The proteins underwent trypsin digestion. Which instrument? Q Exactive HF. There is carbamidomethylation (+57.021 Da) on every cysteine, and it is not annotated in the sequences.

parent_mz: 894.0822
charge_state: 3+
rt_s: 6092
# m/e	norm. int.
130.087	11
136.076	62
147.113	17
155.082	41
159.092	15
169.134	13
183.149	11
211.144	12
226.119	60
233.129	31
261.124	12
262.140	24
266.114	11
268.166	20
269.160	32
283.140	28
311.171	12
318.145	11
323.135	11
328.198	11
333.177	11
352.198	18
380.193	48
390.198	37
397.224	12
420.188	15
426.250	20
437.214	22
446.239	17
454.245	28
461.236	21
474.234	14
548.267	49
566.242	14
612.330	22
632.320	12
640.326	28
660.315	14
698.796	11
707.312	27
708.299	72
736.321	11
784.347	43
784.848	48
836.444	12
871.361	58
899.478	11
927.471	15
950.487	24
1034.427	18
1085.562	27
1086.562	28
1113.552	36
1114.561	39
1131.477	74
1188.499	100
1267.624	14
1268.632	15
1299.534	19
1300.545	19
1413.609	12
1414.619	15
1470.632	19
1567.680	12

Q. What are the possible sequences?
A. WPLGWPVGGYPGPQGPYYCSAGADK
Estimated probability: 99%
Competing matches: -

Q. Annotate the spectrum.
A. 130.087 is y1-NH3 | 136.076 is Imm-Y | 147.113 is y1 | 155.082 is PG internal | 159.092 is Imm-W | 183.149 is PL-CO internal | 211.144 is PL internal | 226.119 is PQ internal | 233.129 is YP-CO internal | 261.124 is YP internal | 262.140 is y2 | 268.166 is PLG internal | 283.140 is GPQ internal | 311.171 is PVGG internal | 318.145 is GYP internal | 333.177 is y3 | 380.193 is PGPQ internal | 390.198 is y4 | 397.224 is b3 | 426.250 is a4 | 437.214 is PGPQG internal | 454.245 is b4 | 461.236 is y5 | 474.234 is PVGGY internal | 548.267 is y6 | 566.242 is y10 2+ | 612.330 is a5 | 640.326 is b5 | 698.796 is y13-NH3 2+ | 707.312 is y13 2+ | 708.299 is y7 | 784.347 is y15 2+ | 784.848 is y15 2+ isotope | 836.444 is b7 | 871.361 is y8 | 950.487 is b9 | 1034.427 is y9 | 1085.562 is a10 | 1086.562 is a10 isotope | 1113.552 is b10 | 1114.561 is b10 isotope | 1131.477 is y10 | 1188.499 is y11 | 1267.624 is b12 | 1268.632 is b12 isotope | 1299.534 is y12-NH3 | 1300.545 is y12-NH3 isotope | 1413.609 is y13 | 1414.619 is y13 isotope | 1470.632 is y14 | 1567.680 is y15

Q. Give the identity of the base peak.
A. It is y11 at m/z 1188.499: the last 11 residues (GPYYCSAGADK), charge 1+.